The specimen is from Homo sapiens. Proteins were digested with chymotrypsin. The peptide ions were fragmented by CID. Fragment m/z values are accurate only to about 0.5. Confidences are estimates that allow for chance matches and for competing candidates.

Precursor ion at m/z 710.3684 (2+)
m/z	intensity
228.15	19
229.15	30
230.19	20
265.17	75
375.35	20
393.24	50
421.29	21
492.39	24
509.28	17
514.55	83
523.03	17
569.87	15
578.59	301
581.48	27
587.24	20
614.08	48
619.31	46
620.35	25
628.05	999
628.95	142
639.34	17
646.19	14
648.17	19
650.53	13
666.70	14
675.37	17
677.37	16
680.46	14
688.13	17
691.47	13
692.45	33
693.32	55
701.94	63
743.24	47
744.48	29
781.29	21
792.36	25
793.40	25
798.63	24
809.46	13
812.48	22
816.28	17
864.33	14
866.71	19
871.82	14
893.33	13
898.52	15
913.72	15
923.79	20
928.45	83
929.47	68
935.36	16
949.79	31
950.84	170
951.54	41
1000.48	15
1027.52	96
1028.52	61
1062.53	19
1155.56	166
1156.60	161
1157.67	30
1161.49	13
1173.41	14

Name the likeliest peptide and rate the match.
#1 LPFQAADGQVQVF [very strong, 99%]

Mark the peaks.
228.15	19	n/a
229.15	30	n/a
230.19	20	n/a
265.17	75	y2
375.35	20	n/a
393.24	50	y3
421.29	21	n/a
492.39	24	y4
509.28	17	n/a
514.55	83	n/a
523.03	17	n/a
569.87	15	n/a
578.59	301	n/a
581.48	27	n/a
587.24	20	n/a
614.08	48	n/a
619.31	46	n/a
620.35	25	y5
628.05	999	n/a
628.95	142	n/a
639.34	17	n/a
646.19	14	n/a
648.17	19	n/a
650.53	13	n/a
666.70	14	n/a
675.37	17	n/a
677.37	16	n/a
680.46	14	n/a
688.13	17	n/a
691.47	13	n/a
692.45	33	n/a
693.32	55	n/a
701.94	63	n/a
743.24	47	b7
744.48	29	n/a
781.29	21	n/a
792.36	25	y7
793.40	25	n/a
798.63	24	n/a
809.46	13	n/a
812.48	22	n/a
816.28	17	n/a
864.33	14	n/a
866.71	19	n/a
871.82	14	n/a
893.33	13	n/a
898.52	15	n/a
913.72	15	n/a
923.79	20	n/a
928.45	83	b9
929.47	68	n/a
935.36	16	n/a
949.79	31	n/a
950.84	170	n/a
951.54	41	n/a
1000.48	15	n/a
1027.52	96	b10
1028.52	61	b10 isotope
1062.53	19	n/a
1155.56	166	b11
1156.60	161	n/a
1157.67	30	n/a
1161.49	13	n/a
1173.41	14	n/a

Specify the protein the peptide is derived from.
IgGFc-binding protein (FCGBP, Q9Y6R7), residues 951 to 963.

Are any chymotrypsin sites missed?
1, namely after F3.

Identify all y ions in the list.
y2, y3, y4, y5 and y7.

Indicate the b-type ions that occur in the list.
b7, b9, b10 and b11.